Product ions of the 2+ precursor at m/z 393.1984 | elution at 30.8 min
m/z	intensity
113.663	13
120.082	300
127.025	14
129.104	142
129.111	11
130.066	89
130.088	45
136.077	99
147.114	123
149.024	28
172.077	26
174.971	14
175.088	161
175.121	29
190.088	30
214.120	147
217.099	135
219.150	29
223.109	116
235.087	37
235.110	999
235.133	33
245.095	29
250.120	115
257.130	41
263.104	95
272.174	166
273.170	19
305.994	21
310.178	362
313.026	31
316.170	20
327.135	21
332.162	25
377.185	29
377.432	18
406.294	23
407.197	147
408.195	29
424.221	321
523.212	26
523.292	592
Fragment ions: 147.114 -> y1, 310.178 -> y2, 424.221 -> y3, 523.292 -> y4, 263.104 -> b2, 129.104 -> y1-H2O, 130.088 -> y1-NH3, 407.197 -> y3-NH3, 245.095 -> b2-H2O, 235.110 -> a2, 214.120 -> VN internal, 377.185 -> VNY internal, 120.082 -> F immonium, 136.077 -> Y immonium
First choice: N[+0.9840]FVNYK, very likely, 95%
PTMs: deamidation on N1
Calculated mass: 784.3756 Da
Precursor mass error: +8.5 ppm
Explained intensity: 72%
Organism: Homo sapiens
Precursor neutral mass: 784.382 Da
Order not shown by the fragments: N1-F2

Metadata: Sampled organism(s): Homo sapiens. The protein sample was treated with trypsin for digestion. The spectra were recorded with HCD fragmentation.